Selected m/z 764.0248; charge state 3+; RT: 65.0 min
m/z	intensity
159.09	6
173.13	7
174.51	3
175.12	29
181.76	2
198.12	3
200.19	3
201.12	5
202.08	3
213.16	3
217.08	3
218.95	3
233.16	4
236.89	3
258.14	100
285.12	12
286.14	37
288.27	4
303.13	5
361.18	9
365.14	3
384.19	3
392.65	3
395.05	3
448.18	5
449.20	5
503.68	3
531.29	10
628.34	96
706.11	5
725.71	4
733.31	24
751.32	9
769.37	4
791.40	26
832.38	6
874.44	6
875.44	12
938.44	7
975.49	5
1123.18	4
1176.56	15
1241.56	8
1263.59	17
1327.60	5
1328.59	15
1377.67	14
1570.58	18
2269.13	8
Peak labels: internal TV-CO (173.13) | y1 (175.12) | internal TV (201.12) | internal SN (202.08) | internal VL (213.16) | a2 (258.14) | internal SNT-H2O (285.12) | b2 (286.14) | internal SNT (303.13) | y3 (361.18) | internal YSN (365.14) | b3 (449.20) | y5 (531.29) | y6 (628.34) | b6-H2O (733.31) | b6 (751.32) | y7 (791.40) | b7-H2O (832.38) | y8-CH4SO (874.44) | y8 (938.44) | y9-CH4SO (975.49) | y12-CH4SO (1176.56) | y13-CH4SO (1263.59) | y13 (1327.60)
Possible identities:
- (+57.02)-DLYSNTVLSGGSTM(+15.99)YPGIADR | 0.70

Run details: Origin (species): Schistosoma mansoni. Protease: trypsin. Data were collected on Q Exactive HF.